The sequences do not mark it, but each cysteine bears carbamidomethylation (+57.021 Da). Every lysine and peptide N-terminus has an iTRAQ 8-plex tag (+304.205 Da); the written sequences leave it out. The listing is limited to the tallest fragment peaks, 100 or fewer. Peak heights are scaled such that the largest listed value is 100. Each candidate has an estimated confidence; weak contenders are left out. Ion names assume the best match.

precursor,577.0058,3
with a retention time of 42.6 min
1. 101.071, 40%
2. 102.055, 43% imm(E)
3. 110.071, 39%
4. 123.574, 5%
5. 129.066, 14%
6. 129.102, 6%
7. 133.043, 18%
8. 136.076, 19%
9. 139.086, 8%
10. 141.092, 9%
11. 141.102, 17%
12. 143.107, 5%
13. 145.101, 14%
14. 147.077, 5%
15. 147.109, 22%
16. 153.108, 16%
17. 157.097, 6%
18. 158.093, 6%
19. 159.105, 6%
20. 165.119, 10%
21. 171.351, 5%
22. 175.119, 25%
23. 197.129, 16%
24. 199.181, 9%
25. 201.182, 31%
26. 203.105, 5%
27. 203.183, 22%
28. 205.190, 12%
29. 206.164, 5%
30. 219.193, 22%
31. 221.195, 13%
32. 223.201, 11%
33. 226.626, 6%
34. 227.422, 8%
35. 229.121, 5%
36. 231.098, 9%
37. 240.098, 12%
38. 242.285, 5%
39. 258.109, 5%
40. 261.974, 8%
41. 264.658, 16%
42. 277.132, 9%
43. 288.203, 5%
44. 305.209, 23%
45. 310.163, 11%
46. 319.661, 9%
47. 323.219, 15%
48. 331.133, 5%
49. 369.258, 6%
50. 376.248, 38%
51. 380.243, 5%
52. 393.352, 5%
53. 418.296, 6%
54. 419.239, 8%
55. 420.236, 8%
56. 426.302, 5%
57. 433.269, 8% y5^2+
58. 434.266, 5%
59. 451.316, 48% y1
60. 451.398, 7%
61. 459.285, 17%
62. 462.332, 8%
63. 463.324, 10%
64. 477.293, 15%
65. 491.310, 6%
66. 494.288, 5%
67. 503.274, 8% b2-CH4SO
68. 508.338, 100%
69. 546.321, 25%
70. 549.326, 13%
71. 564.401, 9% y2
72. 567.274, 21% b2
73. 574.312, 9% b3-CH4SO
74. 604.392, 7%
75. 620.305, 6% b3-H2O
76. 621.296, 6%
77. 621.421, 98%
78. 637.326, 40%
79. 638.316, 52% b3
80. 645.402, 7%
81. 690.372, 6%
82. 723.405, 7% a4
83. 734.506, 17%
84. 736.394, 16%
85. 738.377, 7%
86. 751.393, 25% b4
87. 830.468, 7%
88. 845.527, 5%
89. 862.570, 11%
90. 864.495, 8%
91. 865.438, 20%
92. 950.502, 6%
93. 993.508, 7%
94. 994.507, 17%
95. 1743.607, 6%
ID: M(+15.99)DAILTEAIK [0.90]
Elemental formula: C62[13C]14H133N17[15N]2O23S | Calculated monoisotopic mass: 1727.9953 Da | Matched intensity: 17% | Bonds covered: 6 of 9 | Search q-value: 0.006 | Order not fixed by the main ion series: M1-D2, T6-A8

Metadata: The sample analysed here came from Capra hircus. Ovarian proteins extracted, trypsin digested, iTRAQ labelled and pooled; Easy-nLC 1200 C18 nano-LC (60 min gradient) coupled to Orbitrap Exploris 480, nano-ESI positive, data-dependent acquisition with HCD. Sample details: strain: Anhui white goat; material: ovary; itraq mix: prepubertal and pubertal ovaries. Protease used: trypsin.